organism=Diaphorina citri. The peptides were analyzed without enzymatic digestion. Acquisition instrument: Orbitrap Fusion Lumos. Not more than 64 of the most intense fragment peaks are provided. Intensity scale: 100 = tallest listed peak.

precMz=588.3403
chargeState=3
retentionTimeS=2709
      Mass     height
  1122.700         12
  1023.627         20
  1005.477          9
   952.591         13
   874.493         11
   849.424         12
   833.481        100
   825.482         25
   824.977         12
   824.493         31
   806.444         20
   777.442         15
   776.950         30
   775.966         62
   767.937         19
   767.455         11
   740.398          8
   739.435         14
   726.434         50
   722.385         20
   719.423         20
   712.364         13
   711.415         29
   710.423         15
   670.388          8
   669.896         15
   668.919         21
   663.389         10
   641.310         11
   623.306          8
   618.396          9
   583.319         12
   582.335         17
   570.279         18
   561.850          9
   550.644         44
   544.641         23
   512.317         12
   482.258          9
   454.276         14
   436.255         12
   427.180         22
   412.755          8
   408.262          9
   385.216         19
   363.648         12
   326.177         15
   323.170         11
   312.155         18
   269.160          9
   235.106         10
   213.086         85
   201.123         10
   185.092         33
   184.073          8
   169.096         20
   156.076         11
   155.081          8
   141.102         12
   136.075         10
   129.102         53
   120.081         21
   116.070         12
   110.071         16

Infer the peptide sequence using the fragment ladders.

Precursor neutral mass is 1761.999 Da (m/z 588.3403, charge state 3+).

y series | from C-terminus | start H2O + H+ (19.018):
y2 269.160: +250.142 = a gap, perhaps H + L/I
y3 326.177: +57.017 = G
y4 454.276: +128.099 = K
y5 583.319: +129.043 = E
y6 711.415: +128.096 = K
y7 824.493: +113.078 = L/I
y8 952.591: +128.098 = K
y9 1023.627: +71.036 = A
y10 1122.700: +99.073 = V
From the last y ion to the intact peptide (MH+): 640.31 = an unassigned stretch

We read the b series from the N-terminus, starting from a proton (1.007):
b2 213.086: +212.079 = a gap, perhaps D + P
b3 312.155: +99.069 = V
b4 427.180: +115.025 = D
b6 641.310: +214.130 = a gap, perhaps L/I + T

These singly charged ions give only part of the sequence: (212.079 Da)VD(214.130 Da)VAKLKEKG(250.142 Da). L stands for leucine or isoleucine, which have the same mass.

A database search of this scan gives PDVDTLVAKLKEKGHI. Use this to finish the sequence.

PD weighs 212.080, for the gap of 212.079.
TL weighs 214.132, for the gap of 214.130.
HI weighs 250.143, for the gap of 250.142.
Peptide mass: 1761.999 Da (calculated).

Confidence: 99%
Fragment ions:
m/z 110.071: imm H
m/z 185.092: a2
m/z 213.086: b2
m/z 269.160: y2
m/z 312.155: b3
m/z 326.177: y3
m/z 412.755: y7^2
m/z 427.180: b4
m/z 454.276: y4
m/z 512.317: y9^2
m/z 561.850: y10^2
m/z 582.335: parent-18^3
m/z 583.319: y5
m/z 618.396: y11^2
m/z 623.306: b6-18
m/z 641.310: b6
m/z 668.919: y12^2
m/z 710.423: b13-18^2
m/z 711.415: y6
m/z 719.423: b13^2
m/z 726.434: y13^2
m/z 767.455: y14-17^2
m/z 775.966: y14^2
m/z 824.493: y7
m/z 824.977: y15-17^2
m/z 833.481: y15^2
m/z 952.591: y8
m/z 1023.627: y9
m/z 1122.700: y10